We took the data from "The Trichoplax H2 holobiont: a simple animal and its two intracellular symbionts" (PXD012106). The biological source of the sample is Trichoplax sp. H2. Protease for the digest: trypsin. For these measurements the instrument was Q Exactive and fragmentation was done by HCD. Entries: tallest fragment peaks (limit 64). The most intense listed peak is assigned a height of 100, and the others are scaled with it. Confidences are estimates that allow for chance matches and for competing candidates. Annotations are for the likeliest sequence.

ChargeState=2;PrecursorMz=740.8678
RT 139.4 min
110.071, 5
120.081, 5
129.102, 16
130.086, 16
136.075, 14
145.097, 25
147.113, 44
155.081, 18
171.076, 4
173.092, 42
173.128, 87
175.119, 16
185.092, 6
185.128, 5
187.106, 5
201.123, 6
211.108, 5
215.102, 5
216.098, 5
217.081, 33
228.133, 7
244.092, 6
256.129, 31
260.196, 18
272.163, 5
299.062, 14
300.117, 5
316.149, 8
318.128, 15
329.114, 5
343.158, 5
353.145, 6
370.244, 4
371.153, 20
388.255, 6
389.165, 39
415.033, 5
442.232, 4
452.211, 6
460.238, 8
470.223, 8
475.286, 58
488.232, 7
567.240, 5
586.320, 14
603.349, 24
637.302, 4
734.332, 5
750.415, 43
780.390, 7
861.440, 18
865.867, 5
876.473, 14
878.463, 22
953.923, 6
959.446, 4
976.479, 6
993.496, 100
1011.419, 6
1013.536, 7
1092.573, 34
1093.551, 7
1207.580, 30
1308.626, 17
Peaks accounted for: y1 (147.113) | y2 (260.196) | y3 (388.255) | y4 (475.286) | y5 (603.349) | y6 (750.415) | y7 (878.463) | y8 (993.496) | y9 (1092.573) | y10 (1207.580) | y11 (1308.626) | b2 (173.092) | b4 (389.165) | b5 (488.232) | y1-H2O (129.102) | y1-NH3 (130.086) | y3-H2O (370.244) | y5-NH3 (586.320) | y7-NH3 (861.440) | y8-NH3 (976.479) | b2-H2O (155.081) | b3-H2O (256.129) | b4-H2O (371.153) | b5-H2O (470.223) | a2 (145.097) | a5 (460.238) | int. DV-CO (187.106) | int. DV (215.102) | int. QS (216.098) | int. TD (217.081) | int. DQ (244.092) | int. TTD-H2O (300.117) | int. TDV (316.149) | int. TTD (318.128) | int. VDQ (343.158) | imm(F) (120.081)
Top hit: ATTDVDQFQSQLK, very high
Elemental formula: C63H101N17O24
Calculated mass: 1479.7205 Da
Error: +0.3 ppm
Backbone bonds with an ion: 11 of 12
Protein match: Uncharacterized protein (TRIADDRAFT_51365, B3RIT9)
Residues: 39-51